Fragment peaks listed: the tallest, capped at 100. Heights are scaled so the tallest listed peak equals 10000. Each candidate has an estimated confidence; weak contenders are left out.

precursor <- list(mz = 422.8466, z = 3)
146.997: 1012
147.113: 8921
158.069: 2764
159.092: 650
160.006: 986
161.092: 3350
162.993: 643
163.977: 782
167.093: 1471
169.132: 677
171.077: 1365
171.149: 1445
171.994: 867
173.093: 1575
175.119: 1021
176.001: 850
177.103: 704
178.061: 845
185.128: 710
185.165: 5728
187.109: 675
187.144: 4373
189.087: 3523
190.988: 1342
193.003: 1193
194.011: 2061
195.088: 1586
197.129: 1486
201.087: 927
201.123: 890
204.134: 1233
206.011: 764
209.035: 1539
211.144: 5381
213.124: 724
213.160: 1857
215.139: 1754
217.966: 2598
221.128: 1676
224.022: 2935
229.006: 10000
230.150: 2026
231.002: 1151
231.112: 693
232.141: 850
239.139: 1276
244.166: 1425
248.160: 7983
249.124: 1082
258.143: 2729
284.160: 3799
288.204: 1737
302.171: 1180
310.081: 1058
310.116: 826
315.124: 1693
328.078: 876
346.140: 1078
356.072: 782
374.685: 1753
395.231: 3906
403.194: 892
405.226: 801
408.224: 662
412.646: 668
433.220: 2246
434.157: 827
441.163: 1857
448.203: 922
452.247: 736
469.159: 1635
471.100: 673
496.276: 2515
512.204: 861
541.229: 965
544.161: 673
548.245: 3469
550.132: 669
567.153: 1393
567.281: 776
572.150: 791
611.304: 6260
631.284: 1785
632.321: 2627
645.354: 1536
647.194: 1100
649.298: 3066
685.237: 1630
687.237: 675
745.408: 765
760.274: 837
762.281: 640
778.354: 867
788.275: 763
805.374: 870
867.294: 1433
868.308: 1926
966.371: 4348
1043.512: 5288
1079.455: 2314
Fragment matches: 175.119 [y1]; 805.374 [y7]; 403.194 [y7 2+]; 541.229 [y9 2+]
Candidate: GAGEM(+15.99)LEDGSER
How sure: 0.90
Formula: C48H79N15O23S | Calculated monoisotopic mass: 1265.5194 Da | Intensity explained: 2% | Protein match: Anaphase-promoting complex subunit 16 (ANAPC16, Q96DE5) | Position in protein: 41-52 | Organism: Homo sapiens | Order not fixed by the main ion series: G1-G3, E4-M5, L6-E11

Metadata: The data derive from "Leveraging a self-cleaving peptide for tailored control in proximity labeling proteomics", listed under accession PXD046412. Material from Homo sapiens was analysed. The sample: material: cells; extract: streptavidin pull-down of biotinylated proteins. Protein digestion was performed with trypsin. Note that the instrument was Q Exactive HF. The software merged each recognised isotope cluster into one peak at charge 1.